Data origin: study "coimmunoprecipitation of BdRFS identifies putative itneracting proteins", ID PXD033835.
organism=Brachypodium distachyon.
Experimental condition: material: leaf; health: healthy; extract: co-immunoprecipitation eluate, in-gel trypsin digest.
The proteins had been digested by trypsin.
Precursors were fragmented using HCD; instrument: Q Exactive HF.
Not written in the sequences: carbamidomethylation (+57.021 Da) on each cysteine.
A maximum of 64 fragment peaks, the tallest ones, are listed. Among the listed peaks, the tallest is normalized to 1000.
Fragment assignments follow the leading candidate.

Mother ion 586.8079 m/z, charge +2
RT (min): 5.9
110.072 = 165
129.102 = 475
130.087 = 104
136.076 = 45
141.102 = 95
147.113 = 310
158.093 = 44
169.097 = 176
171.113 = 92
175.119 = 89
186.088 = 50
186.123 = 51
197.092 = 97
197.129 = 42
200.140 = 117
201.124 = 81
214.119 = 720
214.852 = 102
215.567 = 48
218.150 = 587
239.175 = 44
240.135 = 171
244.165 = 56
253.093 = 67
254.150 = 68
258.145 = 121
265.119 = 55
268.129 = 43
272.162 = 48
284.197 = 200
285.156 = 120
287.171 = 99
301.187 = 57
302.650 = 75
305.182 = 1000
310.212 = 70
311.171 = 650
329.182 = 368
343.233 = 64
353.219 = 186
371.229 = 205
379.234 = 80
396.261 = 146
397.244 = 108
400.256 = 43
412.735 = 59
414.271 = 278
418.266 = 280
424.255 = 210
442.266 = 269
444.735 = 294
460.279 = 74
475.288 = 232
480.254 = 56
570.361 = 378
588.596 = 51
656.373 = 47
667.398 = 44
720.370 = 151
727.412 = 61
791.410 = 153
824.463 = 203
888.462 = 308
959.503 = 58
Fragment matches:
y1 +K 147.113
y6 720.370
y7 +A 791.410
y8 +P 888.462
y8^2+ 444.735
y9 +A 959.503
y9^2+ 480.254
b2 +VN 214.119
b3 +A 285.156
y1-18 129.102
y1-17 130.087
y3-17 371.229
y6-64 656.373
y7-64 727.412
y8-64 824.463
y8-64^2+ 412.735
b2-17 197.092
b3-17 268.129
a2 186.123
APA internal 240.135
What it could be:
- VNAPAGQM(ox)QLK (prob. 0.99)
Modifications: oxidation on M8; Precursor error: -0.6 ppm; Backbone bonds with an ion: 5 of 10; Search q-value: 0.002; Source protein: glutamate synthase (ferredoxin) (LOC100827937, I1GRK9); Species: Brachypodium distachyon; Observed mass: 1171.601 Da; Stretches of unproven order: V1-N2, G6-L10